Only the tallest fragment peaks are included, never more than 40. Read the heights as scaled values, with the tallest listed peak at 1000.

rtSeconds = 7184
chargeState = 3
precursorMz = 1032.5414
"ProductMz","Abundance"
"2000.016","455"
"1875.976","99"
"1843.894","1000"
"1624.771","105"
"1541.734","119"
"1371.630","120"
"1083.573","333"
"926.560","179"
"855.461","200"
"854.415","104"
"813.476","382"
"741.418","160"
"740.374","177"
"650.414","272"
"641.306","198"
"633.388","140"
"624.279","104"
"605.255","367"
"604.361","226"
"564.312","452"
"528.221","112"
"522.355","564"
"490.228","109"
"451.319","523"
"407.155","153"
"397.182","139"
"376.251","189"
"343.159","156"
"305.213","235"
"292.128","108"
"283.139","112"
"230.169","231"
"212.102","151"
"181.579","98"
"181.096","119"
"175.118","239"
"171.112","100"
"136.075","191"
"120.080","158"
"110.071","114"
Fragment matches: 136.075 imm. Y; 212.102 b2; 283.139 PNA internal; 305.213 cleaved tag; 343.159 QDV internal; 397.182 b4; 407.155 YQD internal; 451.319 y1; 490.228 PTYQ internal; 522.355 y2; 528.221 b5; 605.255 PTYQD internal; 624.279 b6-NH3; 633.388 y3-NH3; 641.306 b6; 650.414 y3; 740.374 b7; 813.476 y4; 854.415 b8; 926.560 y5
Likeliest peptide: NPNAMLVNLEEGLAPTYQDVLYQAK[+304.2071]
Reliability: probable, 90%
Close rivals: none close
Modifications: a TMTpro tag on K25
Molecular formula: C132[13C]7H220N32[15N]2O43S
Theoretical neutral mass: 3094.5970 Da
Cleavages seen: 11 of 24
Observed mass: 3094.602 Da
Order not fixed by the main ion series: N1-P2, N3-A4, L9-V20

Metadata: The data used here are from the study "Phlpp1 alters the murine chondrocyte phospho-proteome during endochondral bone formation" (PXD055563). Species sampled: Mus musculus. Proteolytic enzyme: trypsin. Acquired on Orbitrap Fusion Lumos.